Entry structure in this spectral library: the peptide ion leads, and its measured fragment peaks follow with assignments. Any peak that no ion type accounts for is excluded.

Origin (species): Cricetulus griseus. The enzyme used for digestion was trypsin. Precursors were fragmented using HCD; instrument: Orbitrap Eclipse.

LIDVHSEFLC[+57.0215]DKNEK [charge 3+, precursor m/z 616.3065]
199.181 56 a2+
227.176 14 b2+
342.203 14 b3+
352.162 11 int DVH
518.295 9 y4+
540.917 13 y13+++
578.612 11 y14+++
635.294 11 y10++
694.819 9 y11-H2O++
703.825 48 y11++
753.360 21 y12++
793.353 23 y6+
802.365 13 y13-NH3++
810.871 100 y13++
867.413 24 y14++
906.436 10 y7+
941.475 10 b8+
1269.578 17 y10+
Assignment confidence: near certain, 99%